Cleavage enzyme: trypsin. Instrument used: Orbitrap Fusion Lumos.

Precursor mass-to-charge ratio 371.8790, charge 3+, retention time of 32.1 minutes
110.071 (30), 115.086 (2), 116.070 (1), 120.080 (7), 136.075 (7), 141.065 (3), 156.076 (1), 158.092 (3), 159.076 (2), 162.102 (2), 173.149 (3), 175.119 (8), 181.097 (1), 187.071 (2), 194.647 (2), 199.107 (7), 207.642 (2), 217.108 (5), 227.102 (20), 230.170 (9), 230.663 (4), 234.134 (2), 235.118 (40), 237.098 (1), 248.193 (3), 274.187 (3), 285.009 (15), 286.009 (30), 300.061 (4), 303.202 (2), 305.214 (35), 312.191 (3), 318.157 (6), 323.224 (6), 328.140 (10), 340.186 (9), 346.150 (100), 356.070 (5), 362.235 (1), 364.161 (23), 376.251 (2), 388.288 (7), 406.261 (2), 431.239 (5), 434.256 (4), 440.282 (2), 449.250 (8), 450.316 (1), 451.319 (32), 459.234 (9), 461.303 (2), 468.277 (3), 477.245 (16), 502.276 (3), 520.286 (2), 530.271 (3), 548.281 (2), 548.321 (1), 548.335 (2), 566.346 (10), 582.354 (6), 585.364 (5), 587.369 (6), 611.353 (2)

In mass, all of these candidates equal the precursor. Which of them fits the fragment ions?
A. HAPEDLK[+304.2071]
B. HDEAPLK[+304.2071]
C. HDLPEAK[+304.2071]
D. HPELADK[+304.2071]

D, i.e. HPELADK[+304.2071].

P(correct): 0.95
Assigned peaks: 110.071 is immonium H | 159.076 is AD-CO internal | 187.071 is AD internal | 199.107 is PE-CO internal | 217.108 is b2-H2O | 227.102 is PE internal | 235.118 is b2 | 305.214 is cleaved tag | 340.186 is PEL internal | 346.150 is b3-H2O | 364.161 is b3 | 449.250 is a4 | 451.319 is y1 | 459.234 is b4-H2O | 477.245 is b4 | 520.286 is a5 | 530.271 is b5-H2O | 548.281 is b5 | 548.335 is y2-H2O | 566.346 is y2